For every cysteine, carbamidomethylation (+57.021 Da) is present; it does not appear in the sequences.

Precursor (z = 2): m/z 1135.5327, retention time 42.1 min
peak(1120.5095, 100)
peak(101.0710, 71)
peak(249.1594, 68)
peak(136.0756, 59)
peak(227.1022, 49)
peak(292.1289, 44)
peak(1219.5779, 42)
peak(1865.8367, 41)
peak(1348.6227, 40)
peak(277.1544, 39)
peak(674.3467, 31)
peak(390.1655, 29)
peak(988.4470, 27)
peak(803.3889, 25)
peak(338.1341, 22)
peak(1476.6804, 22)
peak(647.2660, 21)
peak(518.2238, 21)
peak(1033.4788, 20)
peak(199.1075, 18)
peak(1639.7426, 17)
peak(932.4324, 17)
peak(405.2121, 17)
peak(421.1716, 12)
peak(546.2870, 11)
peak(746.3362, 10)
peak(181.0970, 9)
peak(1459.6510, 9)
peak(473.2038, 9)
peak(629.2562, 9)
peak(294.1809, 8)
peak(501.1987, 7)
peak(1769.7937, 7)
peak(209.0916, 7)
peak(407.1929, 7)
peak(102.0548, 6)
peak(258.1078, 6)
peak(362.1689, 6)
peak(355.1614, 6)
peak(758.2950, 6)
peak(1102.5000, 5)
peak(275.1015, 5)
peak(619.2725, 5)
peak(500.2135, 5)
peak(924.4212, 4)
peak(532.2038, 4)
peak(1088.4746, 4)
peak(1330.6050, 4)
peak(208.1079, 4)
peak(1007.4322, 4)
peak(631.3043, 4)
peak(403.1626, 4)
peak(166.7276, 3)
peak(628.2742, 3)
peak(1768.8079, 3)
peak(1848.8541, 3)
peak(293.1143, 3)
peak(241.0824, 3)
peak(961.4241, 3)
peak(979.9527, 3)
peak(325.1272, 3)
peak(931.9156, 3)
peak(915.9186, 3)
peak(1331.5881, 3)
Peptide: LYQPEYQEVSTEEQREEI [near certain]
Monoisotopic mass: 2269.0386 Da
Precursor mass error: +5.4 ppm
Share of listed intensity explained: 86%
Protein's organism: Homo sapiens
Assigned peaks:
peak(1120.5095, 100) [y9]
peak(101.0710, 71) [Q immonium]
peak(249.1594, 68) [a2]
peak(136.0756, 59) [Y immonium]
peak(227.1022, 49) [internal PE]
peak(292.1289, 44) [internal YQ]
peak(1219.5779, 42) [y10]
peak(1865.8367, 41) [y15]
peak(1348.6227, 40) [y11]
peak(277.1544, 39) [b2]
peak(674.3467, 31) [y5]
peak(390.1655, 29) [internal PEY]
peak(988.4470, 27) [y16-H2O^2]
peak(803.3889, 25) [y6]
peak(338.1341, 22) [?]
peak(1476.6804, 22) [y12]
peak(647.2660, 21) [internal PEYQE]
peak(518.2238, 21) [internal YQPE]
peak(1033.4788, 20) [y8]
peak(199.1075, 18) [internal PE-CO]
peak(1639.7426, 17) [y13]
peak(932.4324, 17) [y7]
peak(405.2121, 17) [b3]
peak(421.1716, 12) [internal EYQ]
peak(546.2870, 11) [y4]
peak(746.3362, 10) [internal PEYQEV]
peak(181.0970, 9) [?]
peak(1459.6510, 9) [y12-NH3]
peak(473.2038, 9) [?]
peak(629.2562, 9) [?]
peak(294.1809, 8) [?]
peak(501.1987, 7) [?]
peak(1769.7937, 7) [?]
peak(209.0916, 7) [internal PE-H2O]
peak(407.1929, 7) [?]
peak(102.0548, 6) [E immonium]
peak(258.1078, 6) [internal QE]
peak(362.1689, 6) [?]
peak(355.1614, 6) [internal QPE]
peak(758.2950, 6) [?]
peak(1102.5000, 5) [y9-H2O]
peak(275.1015, 5) [internal EY-H2O]
peak(619.2725, 5) [?]
peak(500.2135, 5) [?]
peak(924.4212, 4) [y15-H2O^2]
peak(532.2038, 4) [?]
peak(1088.4746, 4) [?]
peak(1330.6050, 4) [y11-H2O]
peak(208.1079, 4) [?]
peak(1007.4322, 4) [?]
peak(631.3043, 4) [b5]
peak(403.1626, 4) [internal EYQ-H2O]
peak(166.7276, 3) [?]
peak(628.2742, 3) [?]
peak(1768.8079, 3) [?]
peak(1848.8541, 3) [?]
peak(293.1143, 3) [internal EY]
peak(241.0824, 3) [?]
peak(961.4241, 3) [?]
peak(979.9527, 3) [?]
peak(325.1272, 3) [?]
peak(931.9156, 3) [?]
peak(915.9186, 3) [?]
peak(1331.5881, 3) [y11-NH3]

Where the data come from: Material from Homo sapiens was analysed. The sample: clinical group: histologically normal; time: adult; material: lung; extract: basic reversed-phase peptide fractionation; method: basic reversed-phase fractionation, LTQ Orbitrap Velos; fraction: 11. The method of fragmentation was HCD.